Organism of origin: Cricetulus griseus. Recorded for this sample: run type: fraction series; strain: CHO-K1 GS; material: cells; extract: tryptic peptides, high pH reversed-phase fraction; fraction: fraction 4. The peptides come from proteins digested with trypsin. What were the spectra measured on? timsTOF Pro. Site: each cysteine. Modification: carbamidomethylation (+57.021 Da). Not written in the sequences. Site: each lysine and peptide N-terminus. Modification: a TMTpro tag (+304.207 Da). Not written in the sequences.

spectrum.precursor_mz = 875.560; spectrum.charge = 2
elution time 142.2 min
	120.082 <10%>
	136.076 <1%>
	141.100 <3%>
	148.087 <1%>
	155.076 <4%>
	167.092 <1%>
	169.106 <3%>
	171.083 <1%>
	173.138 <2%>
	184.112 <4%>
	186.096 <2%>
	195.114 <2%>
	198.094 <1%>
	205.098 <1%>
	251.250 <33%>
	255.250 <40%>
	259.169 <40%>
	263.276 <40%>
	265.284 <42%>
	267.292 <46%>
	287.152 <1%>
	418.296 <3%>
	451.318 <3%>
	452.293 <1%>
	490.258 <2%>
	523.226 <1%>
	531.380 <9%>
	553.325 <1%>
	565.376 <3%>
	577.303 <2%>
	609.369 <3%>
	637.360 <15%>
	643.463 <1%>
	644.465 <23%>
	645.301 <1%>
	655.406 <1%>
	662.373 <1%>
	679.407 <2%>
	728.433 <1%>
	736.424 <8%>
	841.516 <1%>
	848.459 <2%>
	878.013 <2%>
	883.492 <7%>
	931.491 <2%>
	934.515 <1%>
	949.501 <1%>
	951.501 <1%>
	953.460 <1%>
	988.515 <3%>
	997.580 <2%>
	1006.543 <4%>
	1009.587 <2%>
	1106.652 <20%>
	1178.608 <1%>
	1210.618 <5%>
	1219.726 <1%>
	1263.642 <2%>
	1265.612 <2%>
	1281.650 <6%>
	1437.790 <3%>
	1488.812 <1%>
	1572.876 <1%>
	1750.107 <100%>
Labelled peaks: y(1) +K = 451.318 | y(4) +GYG = 728.433 | y(5) +L = 841.516 | y(7) +PA = 1009.587 | y(8) +P = 1106.652 | y(9) +I = 1219.726 | b(1) +L = 418.296 | b(2) +I = 531.380 | b(3) +I = 644.465 | prec = 1750.107 | Y immonium = 136.076
First choice: LIIPPALGYGK [90%]
PTMs: only the fixed ones
Theoretical neutral mass: 1749.1050 Da
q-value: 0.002
Observed mass: 1749.105 Da
Residues the ladder does not order: P5-A6, G8-G10